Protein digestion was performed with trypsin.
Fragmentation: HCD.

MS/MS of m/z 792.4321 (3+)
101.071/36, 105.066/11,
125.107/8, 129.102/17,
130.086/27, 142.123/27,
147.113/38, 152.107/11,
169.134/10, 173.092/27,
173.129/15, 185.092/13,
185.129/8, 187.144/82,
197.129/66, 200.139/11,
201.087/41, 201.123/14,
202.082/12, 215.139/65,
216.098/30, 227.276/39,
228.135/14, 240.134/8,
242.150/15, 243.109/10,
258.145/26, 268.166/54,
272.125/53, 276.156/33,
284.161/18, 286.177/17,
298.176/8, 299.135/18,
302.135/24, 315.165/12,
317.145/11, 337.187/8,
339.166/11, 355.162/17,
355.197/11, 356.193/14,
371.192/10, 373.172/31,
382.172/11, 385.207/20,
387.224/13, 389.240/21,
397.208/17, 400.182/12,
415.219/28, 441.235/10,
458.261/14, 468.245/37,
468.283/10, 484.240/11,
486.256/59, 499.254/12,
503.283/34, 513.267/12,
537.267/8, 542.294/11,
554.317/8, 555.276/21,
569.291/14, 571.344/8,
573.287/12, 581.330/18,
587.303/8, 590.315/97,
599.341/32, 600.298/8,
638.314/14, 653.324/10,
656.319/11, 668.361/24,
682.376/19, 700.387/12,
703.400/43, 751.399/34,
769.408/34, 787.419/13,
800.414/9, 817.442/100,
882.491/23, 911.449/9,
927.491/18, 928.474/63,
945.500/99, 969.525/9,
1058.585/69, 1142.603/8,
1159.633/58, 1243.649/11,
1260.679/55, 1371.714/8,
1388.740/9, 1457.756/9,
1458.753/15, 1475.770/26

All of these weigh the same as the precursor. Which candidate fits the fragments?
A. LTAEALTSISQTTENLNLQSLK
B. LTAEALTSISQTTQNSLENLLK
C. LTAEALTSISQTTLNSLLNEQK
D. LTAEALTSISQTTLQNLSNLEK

D - LTAEALTSISQTTLQNLSNLEK. Ion matches (b and y): 14 for A, 15 for B, 14 for C and 20 for D.

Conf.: almost certain
Fragment annotation: 101.071 imm(Q), 129.102 y1-H2O, 130.086 y1-NH3, 147.113 y1, 173.092 internal TA, 173.129 internal SI-CO, 185.129 internal AL, 187.144 a2, 197.129 b2-H2O, 200.139 internal NL-CO, 201.087 internal AE, 201.123 internal SI, 202.082 internal SN, 215.139 b2, 216.098 internal SQ, 228.135 internal NL, 242.150 internal LQ, 243.109 internal QN, 258.145 y2-H2O, 268.166 b3-H2O, 272.125 internal AEA, 276.156 y2, 286.177 b3, 299.135 internal SQT-H2O, 302.135 internal TAE, 315.165 internal NLS, 317.145 internal SQT, 356.193 internal LQN, 373.172 internal TAEA, 385.207 internal AEAL, 387.224 a4, 389.240 y3, 397.208 b4-H2O, 415.219 b4, 458.261 a5, 468.245 b5-H2O, 486.256 b5, 503.283 y4, 571.344 a6, 573.287 y5-NH3, 581.330 b6-H2O, 590.315 y5, 599.341 b6, 682.376 b7-H2O, 700.387 b7, 703.400 y6, 769.408 b8-H2O, 787.419 b8, 800.414 y7-NH3, 817.442 y7, 882.491 b9-H2O, 927.491 y8-H2O, 928.474 y8-NH3, 945.500 y8, 969.525 b10-H2O, 1058.585 y9, 1142.603 y10-NH3, 1159.633 y10, 1243.649 y11-NH3, 1260.679 y11, 1371.714 y12-NH3, 1388.740 y12, 1457.756 y13-H2O, 1458.753 y13-NH3, 1475.770 y13